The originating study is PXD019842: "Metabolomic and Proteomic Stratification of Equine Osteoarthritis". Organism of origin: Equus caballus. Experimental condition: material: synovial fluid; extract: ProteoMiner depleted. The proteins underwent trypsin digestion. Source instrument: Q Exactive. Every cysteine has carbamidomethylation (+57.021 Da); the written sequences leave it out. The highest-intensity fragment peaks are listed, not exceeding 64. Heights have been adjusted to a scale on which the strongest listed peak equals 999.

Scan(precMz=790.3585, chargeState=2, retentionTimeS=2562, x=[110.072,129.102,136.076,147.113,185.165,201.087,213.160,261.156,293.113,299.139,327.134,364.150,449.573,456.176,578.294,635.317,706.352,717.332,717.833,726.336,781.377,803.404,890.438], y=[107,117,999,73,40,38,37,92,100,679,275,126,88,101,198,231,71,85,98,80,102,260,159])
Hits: {"YYEAYSPAGPGYGGK": 0.99}
Chemical formula: C74H98N16O23
Theoretical neutral mass: 1578.6991 Da
Matched intensity: 85%
Cleavages seen: 9 of 14
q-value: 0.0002
Protein's organism: Equus caballus
Stretches of unproven order: A4-Y5, P10-Y12
Assigned peaks: 129.102 is y1-H2O | 136.076 is imm(Y) | 147.113 is y1 | 201.087 is EA internal | 261.156 is y3 | 293.113 is YE internal | 299.139 is a2 | 327.134 is b2 | 364.150 is YEA internal | 456.176 is b3 | 578.294 is y6 | 635.317 is y7 | 706.352 is y8 | 803.404 is y9 | 890.438 is y10